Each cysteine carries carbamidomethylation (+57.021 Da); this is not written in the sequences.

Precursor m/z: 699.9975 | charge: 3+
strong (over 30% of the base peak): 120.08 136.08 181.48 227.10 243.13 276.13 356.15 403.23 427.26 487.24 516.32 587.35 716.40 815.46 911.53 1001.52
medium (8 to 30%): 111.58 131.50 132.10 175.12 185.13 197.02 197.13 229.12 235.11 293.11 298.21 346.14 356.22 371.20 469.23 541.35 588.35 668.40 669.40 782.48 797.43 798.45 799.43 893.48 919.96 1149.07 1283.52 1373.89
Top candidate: FQVWDYEEGEVEALLDR
Est. probability: 99%
Lower-ranked matches: none in contention
Modifications: none | Formula: C95H136N22O32 | Calculated mass: 2096.9691 Da | Error: +0.7 ppm | Bond coverage: 8 of 16 | Protein's organism: Homo sapiens | Measured neutral mass: 2096.971 Da | Residues the ladder does not order: F1-Q2, V3-E8, G9-E10, L15-D16
Fragment assignments: 175.12 = y1 +R; 403.23 = y3 +LD; 516.32 = y4 +L; 587.35 = y5 +A; 716.40 = y6 +E; 815.46 = y7 +V; 1001.52 = y9 +GE; 276.13 = b2 +FQ; 1283.52 = b10; 798.45 = y7-NH3; 298.21 = internal-ALL; 427.26 = internal-EALL; 120.08 = Imm-F; 136.08 = Imm-Y

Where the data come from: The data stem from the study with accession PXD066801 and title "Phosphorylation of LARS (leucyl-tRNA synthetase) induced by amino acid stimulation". Sample: Homo sapiens. Experimental condition: strain: HEK293T; material: cells; genotype: overexpression of FLAG-tagged LARS; extract: anti-FLAG affinity purification, in-gel digest of LARS band. The digesting enzyme was trypsin. Acquisition instrument: Orbitrap Eclipse.